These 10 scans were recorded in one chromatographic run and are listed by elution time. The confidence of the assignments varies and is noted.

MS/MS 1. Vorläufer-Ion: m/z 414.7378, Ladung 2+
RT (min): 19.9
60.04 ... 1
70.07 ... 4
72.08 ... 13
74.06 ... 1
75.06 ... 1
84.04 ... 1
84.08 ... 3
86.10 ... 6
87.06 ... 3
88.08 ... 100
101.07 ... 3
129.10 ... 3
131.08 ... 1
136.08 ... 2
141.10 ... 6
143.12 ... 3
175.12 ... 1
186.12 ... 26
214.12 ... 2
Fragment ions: none
Proposed peptide: no reliable match

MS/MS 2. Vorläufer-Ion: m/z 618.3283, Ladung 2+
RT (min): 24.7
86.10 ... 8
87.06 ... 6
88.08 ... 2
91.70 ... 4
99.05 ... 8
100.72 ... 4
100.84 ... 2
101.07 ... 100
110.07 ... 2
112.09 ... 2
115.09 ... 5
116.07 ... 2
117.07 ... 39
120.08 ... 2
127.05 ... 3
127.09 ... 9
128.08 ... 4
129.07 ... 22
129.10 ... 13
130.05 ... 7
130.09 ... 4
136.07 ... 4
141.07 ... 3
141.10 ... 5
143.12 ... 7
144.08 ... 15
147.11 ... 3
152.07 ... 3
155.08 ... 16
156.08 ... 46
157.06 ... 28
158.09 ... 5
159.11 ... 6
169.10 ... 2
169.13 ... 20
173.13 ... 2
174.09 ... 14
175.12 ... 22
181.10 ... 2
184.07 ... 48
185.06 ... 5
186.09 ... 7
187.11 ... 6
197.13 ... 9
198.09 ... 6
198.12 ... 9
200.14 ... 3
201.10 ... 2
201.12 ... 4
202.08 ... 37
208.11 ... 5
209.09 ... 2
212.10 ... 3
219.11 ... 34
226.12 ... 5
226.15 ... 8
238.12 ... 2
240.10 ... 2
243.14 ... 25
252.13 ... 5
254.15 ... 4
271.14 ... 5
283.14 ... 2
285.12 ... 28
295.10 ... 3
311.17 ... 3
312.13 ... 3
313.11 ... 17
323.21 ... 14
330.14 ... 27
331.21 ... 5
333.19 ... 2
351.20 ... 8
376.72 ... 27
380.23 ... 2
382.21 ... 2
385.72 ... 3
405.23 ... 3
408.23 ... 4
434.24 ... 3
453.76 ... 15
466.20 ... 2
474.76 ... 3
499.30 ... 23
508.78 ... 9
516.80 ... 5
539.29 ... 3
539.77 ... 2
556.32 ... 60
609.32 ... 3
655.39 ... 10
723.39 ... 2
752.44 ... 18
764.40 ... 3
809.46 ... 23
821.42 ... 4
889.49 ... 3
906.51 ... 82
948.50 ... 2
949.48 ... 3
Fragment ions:
101.07 → imm(Q)
112.09 → imm(R-NH3)
117.07 → a1
127.09 → int PG-CO
129.07 → int AG
141.10 → int PA-CO
155.08 → int PG
158.09 → y1-NH3
169.10 → int PA
169.13 → int PV-CO
174.09 → a2
175.12 → y1
184.07 → b2-H2O
186.09 → int GQ
197.13 → int PV
198.12 → int QP-CO
202.08 → b2
226.12 → int QP
252.13 → int PGP
254.15 → int GPV
283.14 → int GQP
311.17 → int GPVG
312.13 → b3-H2O
313.11 → b3-NH3
330.14 → b3
331.21 → y3
351.20 → int PGPV
376.72 → y8(2+)
405.23 → y9(2+)
453.76 → y10(2+)
466.20 → b5-H2O
499.30 → y5
539.29 → y6-NH3
556.32 → y6
609.32 → parent-H2O(2+)
655.39 → y7
752.44 → y8
809.46 → y9
889.49 → y10-NH3
906.51 → y10
Proposed peptide: (+57.02)-SGQPGPVGPAGVR
Conf.: 70%

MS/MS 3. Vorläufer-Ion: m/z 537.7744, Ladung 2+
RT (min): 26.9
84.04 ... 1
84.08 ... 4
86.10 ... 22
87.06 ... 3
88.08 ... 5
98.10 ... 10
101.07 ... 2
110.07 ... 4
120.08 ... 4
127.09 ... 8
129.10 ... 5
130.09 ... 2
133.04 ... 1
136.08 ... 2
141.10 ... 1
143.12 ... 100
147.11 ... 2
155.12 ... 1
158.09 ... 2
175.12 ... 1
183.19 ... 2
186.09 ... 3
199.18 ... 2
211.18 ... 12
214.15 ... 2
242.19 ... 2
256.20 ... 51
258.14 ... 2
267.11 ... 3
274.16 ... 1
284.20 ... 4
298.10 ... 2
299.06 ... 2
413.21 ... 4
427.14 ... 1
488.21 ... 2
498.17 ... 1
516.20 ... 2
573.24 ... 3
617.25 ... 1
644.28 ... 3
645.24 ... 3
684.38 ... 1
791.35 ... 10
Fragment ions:
84.04 → imm(E-H2O)
84.08 → imm(K-NH3)
86.10 → imm(L/I)
110.07 → imm(H)
120.08 → imm(F)
129.10 → y1-H2O
130.09 → y1-NH3
133.04 → imm(C(cam))
143.12 → a1
147.11 → y1
256.20 → a2
258.14 → y2-H2O
267.11 → int HE
284.20 → b2
298.10 → int C(+57.02)H
413.21 → y3
427.14 → int C(+57.02)HE
498.17 → int AC(+57.02)HE
516.20 → int FAC(+57.02)H
573.24 → y4
644.28 → y5
791.35 → y6
Proposed peptide: (+57.02)-LIFAC(+57.02)HEK
Conf.: 75%

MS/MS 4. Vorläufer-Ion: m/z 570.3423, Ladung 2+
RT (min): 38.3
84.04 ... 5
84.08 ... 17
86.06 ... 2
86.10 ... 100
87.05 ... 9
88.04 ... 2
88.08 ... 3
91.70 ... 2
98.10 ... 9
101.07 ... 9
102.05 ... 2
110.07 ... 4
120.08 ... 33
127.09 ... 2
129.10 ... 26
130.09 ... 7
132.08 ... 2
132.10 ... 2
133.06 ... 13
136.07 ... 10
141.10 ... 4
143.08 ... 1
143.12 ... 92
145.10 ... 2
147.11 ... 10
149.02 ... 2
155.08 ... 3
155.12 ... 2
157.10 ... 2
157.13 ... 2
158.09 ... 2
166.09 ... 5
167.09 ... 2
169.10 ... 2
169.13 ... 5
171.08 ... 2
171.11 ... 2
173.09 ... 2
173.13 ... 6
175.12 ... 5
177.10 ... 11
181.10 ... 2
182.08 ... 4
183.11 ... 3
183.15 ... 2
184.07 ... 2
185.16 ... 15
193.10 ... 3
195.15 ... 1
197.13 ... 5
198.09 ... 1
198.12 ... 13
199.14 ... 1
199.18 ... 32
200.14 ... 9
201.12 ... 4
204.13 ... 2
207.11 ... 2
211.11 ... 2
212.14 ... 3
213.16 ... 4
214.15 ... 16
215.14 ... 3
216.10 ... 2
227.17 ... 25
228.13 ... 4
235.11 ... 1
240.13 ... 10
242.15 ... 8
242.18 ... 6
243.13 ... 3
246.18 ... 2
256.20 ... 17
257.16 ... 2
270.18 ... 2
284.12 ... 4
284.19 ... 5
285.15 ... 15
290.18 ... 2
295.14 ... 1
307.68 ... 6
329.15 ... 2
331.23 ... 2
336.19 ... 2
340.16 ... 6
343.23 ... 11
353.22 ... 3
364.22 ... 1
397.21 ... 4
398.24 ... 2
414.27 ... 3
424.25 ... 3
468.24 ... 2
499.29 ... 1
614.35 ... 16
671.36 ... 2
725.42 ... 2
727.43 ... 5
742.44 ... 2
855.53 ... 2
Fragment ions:
84.04 → imm(Q-NH3)
84.08 → imm(K-NH3)
86.10 → imm(L/I)
87.05 → imm(N)
101.07 → imm(Q)
129.10 → y1-H2O
130.09 → y1-NH3
143.12 → a1
147.11 → y1
171.11 → b1
246.18 → y2
257.16 → a2
285.15 → b2
343.23 → y3
398.24 → b3
414.27 → y4
725.42 → y7-NH3
742.44 → y7
855.53 → y8
Proposed peptide: (+57.02)-LNIQSLAPVK
Conf.: 75%

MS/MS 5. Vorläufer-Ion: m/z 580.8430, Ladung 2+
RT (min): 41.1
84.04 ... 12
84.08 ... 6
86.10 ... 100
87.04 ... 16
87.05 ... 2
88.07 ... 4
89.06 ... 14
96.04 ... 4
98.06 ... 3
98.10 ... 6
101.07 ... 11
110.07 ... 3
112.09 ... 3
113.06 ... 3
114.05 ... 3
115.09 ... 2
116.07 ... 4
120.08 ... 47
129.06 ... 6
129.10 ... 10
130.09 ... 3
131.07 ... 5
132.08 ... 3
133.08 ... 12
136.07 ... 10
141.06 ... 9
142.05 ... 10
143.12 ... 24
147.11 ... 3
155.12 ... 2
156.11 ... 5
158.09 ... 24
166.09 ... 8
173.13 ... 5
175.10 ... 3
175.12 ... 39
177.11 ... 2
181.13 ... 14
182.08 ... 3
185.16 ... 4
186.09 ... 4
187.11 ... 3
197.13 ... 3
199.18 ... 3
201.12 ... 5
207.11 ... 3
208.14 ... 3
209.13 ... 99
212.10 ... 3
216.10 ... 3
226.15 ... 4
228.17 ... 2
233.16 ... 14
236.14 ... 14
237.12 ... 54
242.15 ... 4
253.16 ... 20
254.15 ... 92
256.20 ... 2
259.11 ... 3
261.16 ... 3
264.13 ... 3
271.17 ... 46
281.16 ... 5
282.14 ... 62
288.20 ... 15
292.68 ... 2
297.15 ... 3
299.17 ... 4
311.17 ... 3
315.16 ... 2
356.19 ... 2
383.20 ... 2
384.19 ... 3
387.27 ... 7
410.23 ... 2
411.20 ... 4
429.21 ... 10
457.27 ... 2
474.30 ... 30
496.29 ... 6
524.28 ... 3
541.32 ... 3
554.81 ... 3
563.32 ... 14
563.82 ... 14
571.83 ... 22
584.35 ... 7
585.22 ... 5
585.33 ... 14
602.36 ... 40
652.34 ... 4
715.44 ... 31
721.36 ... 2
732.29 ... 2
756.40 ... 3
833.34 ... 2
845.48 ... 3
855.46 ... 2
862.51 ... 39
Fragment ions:
84.04 → imm(Q-NH3)
86.10 → imm(L/I)
101.07 → imm(Q)
112.09 → imm(R-NH3)
120.08 → imm(F)
158.09 → a1
175.12 → y1
186.09 → b1
187.11 → int SV
216.10 → int QS
233.16 → int IF-CO
242.15 → int IQ
261.16 → int IF
271.17 → a2
281.16 → b2-H2O
282.14 → b2-NH3
288.20 → y2
292.68 → y5-H2O(2+)
297.15 → int QSV-H2O
299.17 → b2
315.16 → int QSV
387.27 → y3
429.21 → b3-NH3
457.27 → y4-NH3
474.30 → y4
571.83 → parent-H2O(2+)
584.35 → y5-H2O
585.33 → y5-NH3
602.36 → y5
715.44 → y6
756.40 → b6-H2O
845.48 → y7-NH3
855.46 → b7-H2O
862.51 → y7
Proposed peptide: (+57.02)-QIFIQSVIR
Conf.: 60%

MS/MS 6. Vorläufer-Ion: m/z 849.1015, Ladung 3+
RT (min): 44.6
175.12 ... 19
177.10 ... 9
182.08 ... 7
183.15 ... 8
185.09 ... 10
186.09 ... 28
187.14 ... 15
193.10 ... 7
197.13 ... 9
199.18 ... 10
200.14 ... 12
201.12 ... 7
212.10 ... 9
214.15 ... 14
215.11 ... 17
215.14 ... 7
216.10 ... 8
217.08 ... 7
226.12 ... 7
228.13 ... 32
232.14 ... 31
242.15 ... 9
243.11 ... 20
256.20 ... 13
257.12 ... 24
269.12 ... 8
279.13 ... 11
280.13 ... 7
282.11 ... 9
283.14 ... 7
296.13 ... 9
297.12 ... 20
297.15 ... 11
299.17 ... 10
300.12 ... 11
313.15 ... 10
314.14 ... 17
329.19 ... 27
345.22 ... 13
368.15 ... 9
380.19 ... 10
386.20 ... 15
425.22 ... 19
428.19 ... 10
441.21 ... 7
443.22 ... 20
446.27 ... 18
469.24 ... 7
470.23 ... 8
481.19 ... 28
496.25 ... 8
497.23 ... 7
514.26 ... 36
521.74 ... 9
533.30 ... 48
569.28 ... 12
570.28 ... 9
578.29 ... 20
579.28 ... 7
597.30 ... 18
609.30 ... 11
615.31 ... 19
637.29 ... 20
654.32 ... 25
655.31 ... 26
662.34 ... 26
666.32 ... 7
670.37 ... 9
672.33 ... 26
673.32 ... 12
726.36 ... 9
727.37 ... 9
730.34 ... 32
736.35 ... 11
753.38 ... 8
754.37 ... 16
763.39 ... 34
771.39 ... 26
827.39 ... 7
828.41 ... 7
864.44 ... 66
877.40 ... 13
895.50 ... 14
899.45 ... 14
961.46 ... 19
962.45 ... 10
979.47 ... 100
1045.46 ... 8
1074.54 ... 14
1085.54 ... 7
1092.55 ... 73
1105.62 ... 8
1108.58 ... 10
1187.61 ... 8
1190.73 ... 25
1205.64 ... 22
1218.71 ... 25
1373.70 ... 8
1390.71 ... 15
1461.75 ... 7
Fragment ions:
175.12 → y1
186.09 → int QG
187.14 → int TL-CO
197.13 → int TL-H2O
200.14 → a2
214.15 → int QL-CO
215.11 → y2-NH3
215.14 → int TL
216.10 → int SQ
217.08 → int DT
228.13 → b2
232.14 → y2
242.15 → int QL
257.12 → int GQA
297.15 → b3-H2O
299.17 → int GQL
314.14 → int QGQ
345.22 → y3
386.20 → int TGVQ
425.22 → b4-H2O
443.22 → b4
446.27 → y4
496.25 → b5-H2O
497.23 → b5-NH3
514.26 → b5
533.30 → y5
597.30 → b6-H2O
615.31 → b6
654.32 → b7-H2O
655.31 → b7-NH3
662.34 → y6
672.33 → b7
753.38 → b8-H2O
754.37 → b8-NH3
763.39 → y7
771.39 → b8
864.44 → y8
899.45 → b9
961.46 → y9-H2O
962.45 → y9-NH3
979.47 → y9
1074.54 → y10-H2O
1092.55 → y10
1187.61 → y11-H2O
1205.64 → y11
1373.70 → y13-NH3
1390.71 → y13
1461.75 → y14
Proposed peptide: (+57.02)-LGSQATGVQGQAGQLLDTTESTLGR
Conf.: 65%

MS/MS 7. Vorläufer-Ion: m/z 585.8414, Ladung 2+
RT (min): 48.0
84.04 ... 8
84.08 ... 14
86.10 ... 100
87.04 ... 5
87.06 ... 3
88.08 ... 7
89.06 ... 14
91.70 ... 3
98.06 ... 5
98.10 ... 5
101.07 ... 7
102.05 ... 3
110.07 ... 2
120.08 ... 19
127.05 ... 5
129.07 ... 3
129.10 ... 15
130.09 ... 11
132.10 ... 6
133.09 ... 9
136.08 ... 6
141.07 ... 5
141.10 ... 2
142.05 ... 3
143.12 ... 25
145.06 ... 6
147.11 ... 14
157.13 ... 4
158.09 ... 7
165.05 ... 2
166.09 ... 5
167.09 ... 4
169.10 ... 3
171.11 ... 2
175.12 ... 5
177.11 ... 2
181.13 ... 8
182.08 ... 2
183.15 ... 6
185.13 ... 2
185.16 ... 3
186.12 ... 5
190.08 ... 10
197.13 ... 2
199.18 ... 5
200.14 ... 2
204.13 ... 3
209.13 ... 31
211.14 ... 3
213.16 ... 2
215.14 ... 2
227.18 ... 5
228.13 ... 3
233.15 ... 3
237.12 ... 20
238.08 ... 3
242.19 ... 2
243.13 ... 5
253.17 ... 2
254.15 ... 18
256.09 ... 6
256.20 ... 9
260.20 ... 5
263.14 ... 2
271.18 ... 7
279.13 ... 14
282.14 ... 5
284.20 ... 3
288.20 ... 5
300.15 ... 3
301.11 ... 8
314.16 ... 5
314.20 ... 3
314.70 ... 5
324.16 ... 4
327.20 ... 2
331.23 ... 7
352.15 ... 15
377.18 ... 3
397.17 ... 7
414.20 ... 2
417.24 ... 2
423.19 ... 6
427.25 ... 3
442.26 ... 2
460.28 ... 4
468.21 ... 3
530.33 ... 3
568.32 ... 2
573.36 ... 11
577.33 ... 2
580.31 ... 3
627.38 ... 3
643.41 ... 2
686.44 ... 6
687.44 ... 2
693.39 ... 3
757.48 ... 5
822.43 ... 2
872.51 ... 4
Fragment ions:
84.04 → imm(E-H2O)
84.08 → imm(K-NH3)
86.10 → imm(L/I)
101.07 → imm(Q)
102.05 → imm(E)
129.10 → y1-H2O
130.09 → y1-NH3
147.11 → y1
158.09 → a1
242.19 → y2-H2O
260.20 → y2
271.18 → a2
282.14 → b2-NH3
300.15 → int LDA
331.23 → y3
397.17 → b3-NH3
414.20 → b3
427.25 → int ALLE
442.26 → y4-H2O
460.28 → y4
468.21 → b4-NH3
573.36 → y5
580.31 → b5-H2O
686.44 → y6
693.39 → b6-H2O
757.48 → y7
822.43 → b7-H2O
872.51 → y8
Proposed peptide: (+57.02)-QLDALLEALK
Conf.: 60%

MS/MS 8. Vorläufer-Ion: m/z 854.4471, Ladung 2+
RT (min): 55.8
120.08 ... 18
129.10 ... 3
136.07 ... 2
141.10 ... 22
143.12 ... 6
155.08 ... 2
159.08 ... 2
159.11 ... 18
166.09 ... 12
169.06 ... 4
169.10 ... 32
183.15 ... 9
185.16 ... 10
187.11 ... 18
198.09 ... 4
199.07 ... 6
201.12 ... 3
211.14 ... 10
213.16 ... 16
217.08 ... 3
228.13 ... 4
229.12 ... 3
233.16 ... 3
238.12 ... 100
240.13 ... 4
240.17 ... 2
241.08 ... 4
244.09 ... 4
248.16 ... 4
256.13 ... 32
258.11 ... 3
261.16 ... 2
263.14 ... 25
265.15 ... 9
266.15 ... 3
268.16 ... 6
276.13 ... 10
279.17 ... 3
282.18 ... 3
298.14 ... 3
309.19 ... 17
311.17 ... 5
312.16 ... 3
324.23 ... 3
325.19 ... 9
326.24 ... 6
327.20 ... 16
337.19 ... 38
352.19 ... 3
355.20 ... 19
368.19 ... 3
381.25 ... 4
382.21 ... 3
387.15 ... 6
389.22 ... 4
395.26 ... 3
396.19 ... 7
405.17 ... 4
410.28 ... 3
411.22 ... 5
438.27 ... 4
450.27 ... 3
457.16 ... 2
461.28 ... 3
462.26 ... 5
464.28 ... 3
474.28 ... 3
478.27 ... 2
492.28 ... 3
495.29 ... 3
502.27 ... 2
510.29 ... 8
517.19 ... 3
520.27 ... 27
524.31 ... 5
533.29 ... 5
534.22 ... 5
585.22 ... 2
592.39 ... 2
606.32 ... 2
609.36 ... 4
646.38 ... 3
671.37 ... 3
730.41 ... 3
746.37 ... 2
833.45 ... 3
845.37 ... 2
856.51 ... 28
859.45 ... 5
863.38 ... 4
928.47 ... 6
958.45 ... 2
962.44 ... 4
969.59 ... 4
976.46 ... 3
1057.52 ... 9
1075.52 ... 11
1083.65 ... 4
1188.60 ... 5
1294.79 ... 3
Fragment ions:
120.08 → imm(F)
166.09 → y1
185.16 → a2
213.16 → b2
265.15 → y2
326.24 → b3
352.19 → y3
502.27 → y5-H2O
520.27 → y5
730.41 → b6
859.45 → b7
928.47 → b8-H2O
1057.52 → b9-H2O
1075.52 → b9
1188.60 → b10
Proposed peptide: VLIFQEESEIPASVF
Conf.: 99%

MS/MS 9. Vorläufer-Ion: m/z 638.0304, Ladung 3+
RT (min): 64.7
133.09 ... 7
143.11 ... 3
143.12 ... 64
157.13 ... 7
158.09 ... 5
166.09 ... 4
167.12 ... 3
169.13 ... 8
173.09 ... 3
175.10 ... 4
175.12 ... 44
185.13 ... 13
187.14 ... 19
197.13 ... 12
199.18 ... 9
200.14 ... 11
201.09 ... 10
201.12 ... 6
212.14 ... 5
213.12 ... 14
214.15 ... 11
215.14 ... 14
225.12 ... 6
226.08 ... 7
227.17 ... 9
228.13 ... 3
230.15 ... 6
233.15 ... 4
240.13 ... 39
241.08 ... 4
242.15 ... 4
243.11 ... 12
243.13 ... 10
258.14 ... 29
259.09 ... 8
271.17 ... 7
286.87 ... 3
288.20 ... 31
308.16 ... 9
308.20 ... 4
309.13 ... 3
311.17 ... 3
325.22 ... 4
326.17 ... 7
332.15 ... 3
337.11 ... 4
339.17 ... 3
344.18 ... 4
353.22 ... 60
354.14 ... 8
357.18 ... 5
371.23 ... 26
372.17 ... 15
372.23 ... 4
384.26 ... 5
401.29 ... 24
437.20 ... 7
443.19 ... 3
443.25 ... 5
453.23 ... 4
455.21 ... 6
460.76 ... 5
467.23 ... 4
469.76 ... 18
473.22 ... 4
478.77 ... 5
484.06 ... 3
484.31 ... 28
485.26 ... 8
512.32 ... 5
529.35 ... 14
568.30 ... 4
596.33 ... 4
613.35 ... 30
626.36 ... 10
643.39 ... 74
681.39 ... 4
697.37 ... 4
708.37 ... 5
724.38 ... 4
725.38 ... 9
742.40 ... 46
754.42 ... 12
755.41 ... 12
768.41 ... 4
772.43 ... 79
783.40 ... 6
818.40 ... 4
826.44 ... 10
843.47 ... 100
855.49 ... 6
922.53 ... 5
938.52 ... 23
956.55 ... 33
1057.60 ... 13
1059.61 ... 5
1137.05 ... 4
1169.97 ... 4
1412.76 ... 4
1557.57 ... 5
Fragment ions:
143.12 → a1
157.13 → int LA-CO
158.09 → y1-NH3
173.09 → int AE-CO
175.12 → y1
185.13 → int LA
187.14 → int LT-CO
197.13 → int LT-H2O
199.18 → int LL-CO
201.09 → int AE
201.12 → int SL
214.15 → int QL-CO
215.14 → int LT
225.12 → int LE-H2O
227.17 → int LL
230.15 → a2
240.13 → b2-H2O
241.08 → int EE-H2O
242.15 → int QL
243.11 → int NQ
243.13 → int LE
258.14 → b2
259.09 → int EE
271.17 → y2-NH3
288.20 → y2
326.17 → int ELT-H2O
344.18 → int ELT
353.22 → b3-H2O
371.23 → b3
372.17 → int LEE
384.26 → y3-NH3
401.29 → y3
443.19 → int AENQ
473.22 → int EELT
484.31 → b4
485.26 → int LLEE
512.32 → y4-NH3
529.35 → y4
613.35 → b5
626.36 → y5-NH3
643.39 → y5
724.38 → b6-H2O
742.40 → b6
754.42 → y6-H2O
772.43 → y6
826.44 → y7-NH3
843.47 → y7
855.49 → b7
938.52 → b8-H2O
1057.60 → y9
Proposed peptide: (+57.02)-LSLLEELTLAENQLLR
Conf.: 75%

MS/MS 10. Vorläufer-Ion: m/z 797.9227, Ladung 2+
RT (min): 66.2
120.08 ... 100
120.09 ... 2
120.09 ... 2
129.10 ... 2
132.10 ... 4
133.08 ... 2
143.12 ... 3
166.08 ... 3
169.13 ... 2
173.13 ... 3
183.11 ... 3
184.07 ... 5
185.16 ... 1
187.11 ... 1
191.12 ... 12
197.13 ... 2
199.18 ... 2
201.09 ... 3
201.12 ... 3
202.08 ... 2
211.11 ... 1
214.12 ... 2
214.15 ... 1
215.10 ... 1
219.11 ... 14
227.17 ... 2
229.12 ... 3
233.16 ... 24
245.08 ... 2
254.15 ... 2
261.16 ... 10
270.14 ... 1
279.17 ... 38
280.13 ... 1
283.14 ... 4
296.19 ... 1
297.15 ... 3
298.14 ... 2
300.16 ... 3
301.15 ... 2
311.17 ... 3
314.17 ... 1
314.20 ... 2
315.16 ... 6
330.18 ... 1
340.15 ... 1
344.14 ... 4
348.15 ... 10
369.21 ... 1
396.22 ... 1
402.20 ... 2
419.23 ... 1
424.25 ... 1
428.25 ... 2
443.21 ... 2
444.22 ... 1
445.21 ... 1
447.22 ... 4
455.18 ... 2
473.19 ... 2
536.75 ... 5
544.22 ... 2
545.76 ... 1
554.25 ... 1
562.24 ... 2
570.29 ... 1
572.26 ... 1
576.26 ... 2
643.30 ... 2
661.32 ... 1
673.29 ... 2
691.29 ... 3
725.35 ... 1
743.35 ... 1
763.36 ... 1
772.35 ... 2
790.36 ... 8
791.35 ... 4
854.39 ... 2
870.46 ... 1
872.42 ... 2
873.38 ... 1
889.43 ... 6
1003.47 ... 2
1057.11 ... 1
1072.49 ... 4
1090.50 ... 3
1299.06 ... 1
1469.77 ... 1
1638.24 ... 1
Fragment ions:
120.08 → imm(F)
132.10 → y1
173.13 → int SI-CO
183.11 → int SI-H2O
184.07 → int NS-H2O
187.11 → int DV-CO
191.12 → a2
199.18 → int IL-CO
201.09 → int AE
201.12 → int SI
202.08 → int NS
211.11 → int EV-H2O
214.12 → int VN
215.10 → int DV
219.11 → b2
227.17 → int IL
229.12 → int EV
245.08 → int ED
261.16 → y2-H2O
279.17 → y2
283.14 → int VNS-H2O
296.19 → int SIL-H2O
297.15 → int NSI-H2O
300.16 → int AEV
301.15 → int VNS
314.17 → int DVV
314.20 → int SIL
315.16 → int NSI
344.14 → int VED
348.15 → b3
419.23 → a4
443.21 → int VEDV
447.22 → b4
576.26 → b5
691.29 → b6
772.35 → b7-H2O
790.36 → b7
889.43 → b8
1003.47 → b9
1072.49 → b10-H2O
1090.50 → b10
Proposed peptide: FAEVEDVVNSILFL
Conf.: 99%

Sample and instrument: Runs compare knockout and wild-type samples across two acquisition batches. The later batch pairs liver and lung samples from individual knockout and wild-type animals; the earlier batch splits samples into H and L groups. Peptides were produced with trypsin as the protease. Fragmentation type: HCD.